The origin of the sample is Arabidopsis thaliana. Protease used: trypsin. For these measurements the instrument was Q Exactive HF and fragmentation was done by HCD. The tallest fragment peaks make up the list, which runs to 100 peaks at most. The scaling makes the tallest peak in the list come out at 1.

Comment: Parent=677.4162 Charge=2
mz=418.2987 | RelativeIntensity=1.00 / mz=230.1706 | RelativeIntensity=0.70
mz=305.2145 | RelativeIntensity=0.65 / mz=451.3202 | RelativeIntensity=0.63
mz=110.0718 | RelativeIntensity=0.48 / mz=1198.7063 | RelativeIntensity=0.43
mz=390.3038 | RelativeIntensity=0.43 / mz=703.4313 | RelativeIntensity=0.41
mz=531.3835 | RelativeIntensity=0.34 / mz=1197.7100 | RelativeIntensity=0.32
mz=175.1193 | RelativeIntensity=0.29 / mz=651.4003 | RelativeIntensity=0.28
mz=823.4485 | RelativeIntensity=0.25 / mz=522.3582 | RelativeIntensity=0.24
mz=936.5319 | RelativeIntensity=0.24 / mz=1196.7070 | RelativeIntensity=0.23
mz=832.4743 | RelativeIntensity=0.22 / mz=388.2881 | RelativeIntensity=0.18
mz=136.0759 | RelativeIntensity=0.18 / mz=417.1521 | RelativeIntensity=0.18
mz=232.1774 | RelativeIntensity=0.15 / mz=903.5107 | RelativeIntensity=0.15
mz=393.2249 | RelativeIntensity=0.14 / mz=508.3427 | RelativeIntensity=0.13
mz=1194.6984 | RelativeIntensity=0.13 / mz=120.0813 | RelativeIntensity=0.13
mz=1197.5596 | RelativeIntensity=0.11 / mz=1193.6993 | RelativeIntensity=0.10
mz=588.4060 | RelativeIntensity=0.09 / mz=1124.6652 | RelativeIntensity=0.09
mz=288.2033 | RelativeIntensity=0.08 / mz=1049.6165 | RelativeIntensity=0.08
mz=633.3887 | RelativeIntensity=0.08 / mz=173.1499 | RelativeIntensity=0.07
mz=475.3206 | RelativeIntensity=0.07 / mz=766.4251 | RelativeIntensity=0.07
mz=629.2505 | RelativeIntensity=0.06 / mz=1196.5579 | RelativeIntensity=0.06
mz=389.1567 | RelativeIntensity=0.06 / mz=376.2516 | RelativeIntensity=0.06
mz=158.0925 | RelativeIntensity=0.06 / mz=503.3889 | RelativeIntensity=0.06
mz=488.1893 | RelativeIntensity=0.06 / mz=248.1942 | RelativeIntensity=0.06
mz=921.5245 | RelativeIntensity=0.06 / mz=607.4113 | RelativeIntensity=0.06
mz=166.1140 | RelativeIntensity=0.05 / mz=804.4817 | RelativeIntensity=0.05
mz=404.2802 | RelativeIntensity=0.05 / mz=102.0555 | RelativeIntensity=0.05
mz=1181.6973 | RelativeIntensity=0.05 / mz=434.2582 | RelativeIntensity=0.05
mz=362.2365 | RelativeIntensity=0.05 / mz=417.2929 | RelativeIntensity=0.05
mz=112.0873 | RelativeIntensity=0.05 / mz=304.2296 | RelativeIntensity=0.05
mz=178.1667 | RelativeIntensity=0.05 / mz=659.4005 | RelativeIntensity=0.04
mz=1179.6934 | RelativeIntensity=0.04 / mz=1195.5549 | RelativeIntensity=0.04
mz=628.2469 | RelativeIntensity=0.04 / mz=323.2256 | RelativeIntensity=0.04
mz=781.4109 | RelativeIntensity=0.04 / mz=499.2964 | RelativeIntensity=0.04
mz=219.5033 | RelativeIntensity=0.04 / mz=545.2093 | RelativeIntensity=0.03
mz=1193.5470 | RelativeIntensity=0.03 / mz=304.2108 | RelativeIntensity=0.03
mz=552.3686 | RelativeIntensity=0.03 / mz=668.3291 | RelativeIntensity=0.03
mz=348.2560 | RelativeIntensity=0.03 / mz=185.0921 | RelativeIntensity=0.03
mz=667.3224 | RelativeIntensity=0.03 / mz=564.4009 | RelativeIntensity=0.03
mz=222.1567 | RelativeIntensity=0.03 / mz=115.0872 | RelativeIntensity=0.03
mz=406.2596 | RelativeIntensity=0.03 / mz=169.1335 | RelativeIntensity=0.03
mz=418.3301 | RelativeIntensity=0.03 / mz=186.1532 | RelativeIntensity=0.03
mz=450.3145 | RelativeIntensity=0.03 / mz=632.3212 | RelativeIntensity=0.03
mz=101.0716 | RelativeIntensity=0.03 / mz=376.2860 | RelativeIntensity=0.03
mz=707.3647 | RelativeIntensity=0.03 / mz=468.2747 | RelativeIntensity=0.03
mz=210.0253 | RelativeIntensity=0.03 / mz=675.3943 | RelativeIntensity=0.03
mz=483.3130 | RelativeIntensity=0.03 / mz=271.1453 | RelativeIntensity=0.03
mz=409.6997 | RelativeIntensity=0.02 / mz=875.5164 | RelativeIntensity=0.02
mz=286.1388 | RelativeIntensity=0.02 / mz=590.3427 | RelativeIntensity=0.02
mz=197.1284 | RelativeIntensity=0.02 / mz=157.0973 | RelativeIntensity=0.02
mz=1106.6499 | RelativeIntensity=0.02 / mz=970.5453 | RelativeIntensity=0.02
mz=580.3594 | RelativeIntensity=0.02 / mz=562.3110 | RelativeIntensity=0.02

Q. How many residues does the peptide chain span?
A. It contains 7 residues.

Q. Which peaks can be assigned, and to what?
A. {"y1": 451.32, "y2": 522.36, "y3": 651.40, "y4": 766.43, "y5": 823.45, "y6": 936.53, "b1": 418.30, "b2": 531.38, "b3": 588.41, "b4": 703.43, "b5": 832.47, "b6": 903.51, "y3-H2O": 633.39, "a1": 390.30, "a2": 503.39, "a5": 804.48, "a6": 875.52, "internal LGD": 286.14, "imm(E)": 102.06, "cleaved tag": 305.21}

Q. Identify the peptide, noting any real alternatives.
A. [TMTpro]-LLGDEAK[TMTpro]
Chance of being right: 99%